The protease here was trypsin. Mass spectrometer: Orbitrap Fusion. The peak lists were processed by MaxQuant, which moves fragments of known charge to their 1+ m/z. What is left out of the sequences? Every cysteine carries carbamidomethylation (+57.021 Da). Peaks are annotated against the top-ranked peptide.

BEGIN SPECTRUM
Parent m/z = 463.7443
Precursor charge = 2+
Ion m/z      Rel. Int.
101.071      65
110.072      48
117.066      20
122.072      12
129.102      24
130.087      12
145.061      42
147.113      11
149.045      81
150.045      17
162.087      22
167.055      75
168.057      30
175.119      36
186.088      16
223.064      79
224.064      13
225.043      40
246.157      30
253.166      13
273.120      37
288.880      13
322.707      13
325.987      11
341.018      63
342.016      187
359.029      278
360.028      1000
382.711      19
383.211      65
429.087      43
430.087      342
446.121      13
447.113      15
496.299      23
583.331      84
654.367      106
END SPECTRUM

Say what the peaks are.
175.119 -> y1+ | 246.157 -> y2+ | 383.211 -> y3+ | 496.299 -> y4+ | 583.331 -> y5+ | 654.367 -> y6+ | 145.061 -> b2+ | 273.120 -> b3+ | 382.711 -> y7-H2O++ | 117.066 -> a2+ | 101.071 -> imm. Q | 110.072 -> imm. H

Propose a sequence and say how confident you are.
SGQASLHAR - 0.99

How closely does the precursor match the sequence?
Referenced to the computed m/z of 463.7438, the error is +1.2 ppm.

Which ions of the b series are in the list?
b2 and b3.